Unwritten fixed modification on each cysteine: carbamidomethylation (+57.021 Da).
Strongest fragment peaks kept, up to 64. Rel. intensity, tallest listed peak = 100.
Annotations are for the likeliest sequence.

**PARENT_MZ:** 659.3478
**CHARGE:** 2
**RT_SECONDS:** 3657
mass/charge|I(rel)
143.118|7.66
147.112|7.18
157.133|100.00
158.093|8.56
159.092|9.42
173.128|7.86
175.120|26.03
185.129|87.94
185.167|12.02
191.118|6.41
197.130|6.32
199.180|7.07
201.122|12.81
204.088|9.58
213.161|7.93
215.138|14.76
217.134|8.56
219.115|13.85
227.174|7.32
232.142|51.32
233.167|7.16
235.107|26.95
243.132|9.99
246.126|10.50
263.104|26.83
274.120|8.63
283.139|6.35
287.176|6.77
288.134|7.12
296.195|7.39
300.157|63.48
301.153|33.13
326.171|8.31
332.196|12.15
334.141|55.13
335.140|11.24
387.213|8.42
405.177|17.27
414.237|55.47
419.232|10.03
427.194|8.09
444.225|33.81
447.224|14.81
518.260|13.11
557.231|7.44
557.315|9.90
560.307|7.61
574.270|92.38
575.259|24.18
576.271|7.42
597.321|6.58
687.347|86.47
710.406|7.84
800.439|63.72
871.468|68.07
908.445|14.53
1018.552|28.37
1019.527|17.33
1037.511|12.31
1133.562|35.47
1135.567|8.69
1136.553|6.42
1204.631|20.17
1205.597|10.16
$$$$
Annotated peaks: y1 147.112 | y3 301.153 | y4 414.237 | y5 574.270 | y6 687.347 | y7 800.439 | y8 871.468 | y9 1018.552 | y10 1133.562 | b2 185.129 | b3 300.157 | b4 447.224 | b5 518.260 | y3-H2O 283.139 | y5-NH3 557.231 | a2 157.133 | a4 419.232 | int(FA-CO) 191.118 | int(LL-CO) 199.180 | int(FA) 219.115 | int(LL) 227.174 | int(DF-CO) 235.107 | int(LC-CO) 246.126 | int(DF) 263.104 | int(LC) 274.120 | int(FAL) 332.196 | int(ADF) 334.141 | int(ADFA) 405.177
Peptide: LADFALLCLD[-18.0106]GK
Chance of being right: 0.85
Mods: dehydration on D10 | Chemical formula: C60H96N14O17S | Theoretical neutral mass: 1316.6799 Da | Share of listed intensity explained: 68% | Bonds covered: 9 of 11 | Source protein: Lactotransferrin (LTF, P02788) | Location: 587-598 | Neutral mass: 1316.681 Da

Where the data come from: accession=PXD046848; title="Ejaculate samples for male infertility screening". The origin of the sample is Homo sapiens. The study compares the proteome of whole ejaculate with the proteomes of seminal plasma and spermatozoa separated from the same ejaculate. The aim is to judge whether ejaculate can serve as a simple specimen for protein markers of male fertility. Semen came from three healthy normozoospermic fertile donors; each fraction was measured by label-free shotgun proteomics with technical replicate injections. The sample: material: seminal plasma; clinical group: healthy normozoospermic fertile. Protein digestion was performed with trypsin. The data come from Q Exactive HF.